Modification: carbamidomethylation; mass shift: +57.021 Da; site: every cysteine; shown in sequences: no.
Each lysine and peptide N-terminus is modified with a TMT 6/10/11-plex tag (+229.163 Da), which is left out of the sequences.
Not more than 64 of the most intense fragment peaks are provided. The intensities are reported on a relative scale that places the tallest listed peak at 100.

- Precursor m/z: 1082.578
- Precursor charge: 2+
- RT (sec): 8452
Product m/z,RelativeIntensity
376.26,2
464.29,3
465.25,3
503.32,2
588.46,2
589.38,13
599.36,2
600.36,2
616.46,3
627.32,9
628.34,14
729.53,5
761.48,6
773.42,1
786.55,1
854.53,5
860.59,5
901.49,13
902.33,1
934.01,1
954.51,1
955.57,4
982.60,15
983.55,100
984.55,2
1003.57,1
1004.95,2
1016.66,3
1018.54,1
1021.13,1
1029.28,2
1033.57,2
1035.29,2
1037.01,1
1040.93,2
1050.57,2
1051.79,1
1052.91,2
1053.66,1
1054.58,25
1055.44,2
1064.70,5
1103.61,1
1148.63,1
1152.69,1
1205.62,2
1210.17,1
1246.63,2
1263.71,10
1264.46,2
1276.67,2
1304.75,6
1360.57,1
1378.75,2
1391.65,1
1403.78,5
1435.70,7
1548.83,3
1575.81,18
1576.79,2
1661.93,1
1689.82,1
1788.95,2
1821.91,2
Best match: ICILGDCSGVVGDGGVK 99%
Chemical formula: C86[13C]8H160N22[15N]2O29S2
Calculated mass: 2163.1434 Da
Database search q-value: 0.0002
Observed mass: 2163.141 Da
Stretches of unproven order: G5-D6, C7-S8, G12-D13
Fragment assignments:
376.26,y1
589.38,y4
761.48,y6
860.59,y7
1016.66,y9
1263.71,y11
1435.70,y13
1548.83,y14
1821.91,y16
503.32,b2
616.46,b3
729.53,b4
901.49,b6
1148.63,b8
1205.62,b9
1304.75,b10
1403.78,b11
1575.81,b13
1689.82,b15
1788.95,b16
902.33,b6 iso1
1576.79,b13 iso1

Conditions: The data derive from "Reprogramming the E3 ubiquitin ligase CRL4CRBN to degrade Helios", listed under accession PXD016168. The sample originates from Homo sapiens. Urea lysis, reduction/alkylation, methanol/chloroform precipitation, LysC/trypsin digestion, TMT 11-plex labelling, high-pH reversed-phase fractionation into 24 pooled fractions; nanoLC 190 min gradient on Orbitrap Fusion Lumos. Sample details: run type: fraction series; strain: Jurkat; material: cells; health: T-cell acute lymphoblastic leukemia cell line; time: 4 hours; tmt channels: vehicle (DMSO) x3, ALV1 1 µM, ALV2 1 µM; fraction: 9. Proteins were digested with trypsin. The peptide ions were fragmented by CID; the mass spectrometer was Orbitrap Fusion Lumos. Expect fragment mass errors of up to 0.5 m/z.